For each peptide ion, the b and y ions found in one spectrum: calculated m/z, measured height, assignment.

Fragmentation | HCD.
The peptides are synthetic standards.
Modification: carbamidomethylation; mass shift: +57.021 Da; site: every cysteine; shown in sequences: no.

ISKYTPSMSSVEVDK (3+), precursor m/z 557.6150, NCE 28
147.113 [107] y1+
201.123 [107] b2+
262.140 [146] y2+
295.163 [40] y5++
329.218 [27] b3+
338.679 [27] y6++
345.695 [27] b6++
361.208 [133] y3+
382.195 [67] y7++
389.211 [67] b7++
447.715 [40] y8++
454.731 [40] b8++
490.251 [306] y4+
492.282 [40] b4+
498.247 [53] b9++
539.758 [213] y10++
589.319 [320] y5+
593.329 [253] b5+
676.351 [480] y6+
705.353 [13] b13++
735.861 [133] y13++
763.383 [999] y7+
777.414 [306] b7+
779.377 [346] y14++
894.424 [213] y8+
908.455 [67] b8+
981.456 [93] y9+
1078.509 [93] y10+
1179.556 [40] y11+
1342.620 [27] y12+

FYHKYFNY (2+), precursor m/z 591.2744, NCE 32
182.081 [779] y1+
296.124 [360] y2+
311.139 [350] b2+
436.208 [929] y6++
443.716 [120] b6++
448.198 [969] b3+
500.737 [140] b7++
517.740 [430] y7++
576.293 [689] b4+
734.351 [569] y5+
739.356 [779] b5+
871.410 [999] y6+
886.425 [500] b6+
1000.468 [160] b7+

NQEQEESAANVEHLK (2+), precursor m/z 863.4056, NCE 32
147.113 [85] y1+
243.109 [999] b2+
260.197 [135] y2+
372.151 [576] b3+
397.256 [440] y3+
500.210 [135] b4+
526.298 [322] y4+
625.367 [135] y5+
629.253 [169] b5+
739.410 [322] y6+
742.355 [34] y13++
758.295 [34] b6+
806.384 [34] y14++
810.447 [457] y7+
881.484 [406] y8+
968.516 [779] y9+
1097.559 [626] y10+
1226.601 [660] y11+
1354.660 [305] y12+
1483.702 [305] y13+

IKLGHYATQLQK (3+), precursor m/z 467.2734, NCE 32
147.113 [460] y1+
242.186 [150] b2+
275.171 [340] y2+
355.270 [40] b3+
356.711 [20] b6++
388.255 [310] y3+
392.229 [30] b7++
426.235 [20] y7++
442.753 [50] b8++
494.764 [719] y8++
506.782 [270] b9++
516.314 [140] y4+
523.275 [470] y9++
549.351 [230] b5+
563.324 [40] b10++
579.817 [789] y10++
617.362 [460] y5+
643.864 [999] y11++
688.399 [689] y6+
712.414 [20] b6+
783.451 [30] b7+
851.462 [669] y7+
988.521 [50] y8+
1012.557 [270] b9+
1045.542 [140] y9+
1125.641 [20] b10+
1158.627 [50] y10+